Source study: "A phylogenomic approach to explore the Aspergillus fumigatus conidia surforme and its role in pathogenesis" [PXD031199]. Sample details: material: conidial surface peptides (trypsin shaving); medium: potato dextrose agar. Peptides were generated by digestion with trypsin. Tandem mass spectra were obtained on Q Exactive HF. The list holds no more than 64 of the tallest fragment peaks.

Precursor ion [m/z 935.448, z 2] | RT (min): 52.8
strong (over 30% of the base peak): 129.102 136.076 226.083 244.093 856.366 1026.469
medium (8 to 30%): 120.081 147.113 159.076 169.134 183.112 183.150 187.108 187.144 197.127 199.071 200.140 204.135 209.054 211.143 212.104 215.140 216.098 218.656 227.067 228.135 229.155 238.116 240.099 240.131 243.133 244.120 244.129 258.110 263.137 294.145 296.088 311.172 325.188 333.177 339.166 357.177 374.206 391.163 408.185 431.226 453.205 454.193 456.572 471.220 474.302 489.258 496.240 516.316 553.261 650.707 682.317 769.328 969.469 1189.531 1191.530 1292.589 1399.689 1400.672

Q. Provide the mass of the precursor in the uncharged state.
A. Taking the proton mass 1.00728 off the m/z and then multiplying by 2 gives 1868.881 Da.

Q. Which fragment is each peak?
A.
244.093 → b2
129.102 → y1-H2O
226.083 → b2-H2O
1026.469 → y10
856.366 → y8
136.076 → Y immonium
553.261 → y5
183.150 → int. PL-CO
1189.531 → y11
228.135 → int. NI
325.188 → int. INP
1399.689 → y13
357.177 → b3
211.143 → int. PL
339.166 → b3-H2O
187.108 → y2-NH3
204.135 → y2
216.098 → a2
769.328 → y7
200.140 → int. NI-CO
333.177 → y3
227.067 → b2-NH3
453.205 → b4-H2O
471.220 → b4
212.104 → int. NP
969.469 → y9
496.240 → y4
431.226 → int. PLYG
682.317 → y6
374.206 → int. PLY
454.193 → b4-NH3
147.113 → y1

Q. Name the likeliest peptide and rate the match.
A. ENINPLYGISSEGYEGK (confidence 99%)

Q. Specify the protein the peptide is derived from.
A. Cytochrome c oxidase polypeptide 5, mitochondrial (IFM53868_02946, A0ABQ1AFB3, Aspergillus udagawae), residues 170 to 186 (other genes whose proteins hold it: 3).

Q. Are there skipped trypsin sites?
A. Zero.

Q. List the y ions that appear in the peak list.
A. y1, y2, y3, y4, y5, y6, y7, y8, y9, y10, y11 and y13.